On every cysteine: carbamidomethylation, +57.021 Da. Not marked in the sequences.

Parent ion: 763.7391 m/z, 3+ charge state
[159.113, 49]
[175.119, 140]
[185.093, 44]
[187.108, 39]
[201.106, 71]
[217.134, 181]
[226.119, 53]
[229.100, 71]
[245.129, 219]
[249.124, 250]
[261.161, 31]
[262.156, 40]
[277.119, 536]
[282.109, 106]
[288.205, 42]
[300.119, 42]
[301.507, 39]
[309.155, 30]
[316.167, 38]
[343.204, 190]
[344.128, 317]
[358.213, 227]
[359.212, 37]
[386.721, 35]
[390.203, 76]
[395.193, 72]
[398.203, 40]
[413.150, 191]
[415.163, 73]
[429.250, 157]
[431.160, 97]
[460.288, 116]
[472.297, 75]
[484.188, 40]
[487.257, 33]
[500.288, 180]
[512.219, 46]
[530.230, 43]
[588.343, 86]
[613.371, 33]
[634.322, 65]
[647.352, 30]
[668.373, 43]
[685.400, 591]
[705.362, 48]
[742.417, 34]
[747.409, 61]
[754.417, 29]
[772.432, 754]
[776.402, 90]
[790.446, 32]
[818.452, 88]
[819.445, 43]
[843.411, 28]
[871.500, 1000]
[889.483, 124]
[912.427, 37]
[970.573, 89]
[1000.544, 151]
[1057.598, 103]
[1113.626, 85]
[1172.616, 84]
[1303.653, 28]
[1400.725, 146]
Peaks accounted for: 159.113 int(SV-CO), 175.119 y1+, 185.093 int(SP), 187.108 int(SV), 201.106 int(PM-CO), 217.134 int(PF-CO), 226.119 int(PQ), 229.100 int(PM), 245.129 int(PF), 249.124 a2+, 261.161 int(FL), 277.119 b2+, 288.205 y2+, 343.204 y6++, 344.128 int(PMD), 358.213 int(LPF), 386.721 y7++, 390.203 b3+, 398.203 int(PQTA), 415.163 int(APMD), 429.250 int(PFLA), 431.160 int(PMDS), 460.288 y4+, 487.257 b4+, 500.288 int(PFLAA), 530.230 int(PMDSV), 588.343 y5+, 634.322 b5+, 668.373 y6-NH3+, 685.400 y6+, 747.409 b6+, 754.417 y7-H2O+, 772.432 y7+, 790.446 a7+, 818.452 b7+, 819.445 y16-H2O++, 871.500 y8+, 889.483 b8+, 970.573 y9+, 1057.598 y10+, 1172.616 y11+, 1303.653 y12+, 1400.725 y13+
Candidate peptides:
* FELPFLAAPMDSVVSPQTAIR	very strong
Matched intensity: 84% | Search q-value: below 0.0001 | Measured neutral mass: 2288.195 Da | Stretches of unproven order: F1-E2, T18-A19

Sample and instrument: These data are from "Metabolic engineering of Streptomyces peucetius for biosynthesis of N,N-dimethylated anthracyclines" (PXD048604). Sample species: Streptomyces peucetius subsp. caesius. For digestion, trypsin was used. Instrument = Q Exactive HF; fragmentation = HCD.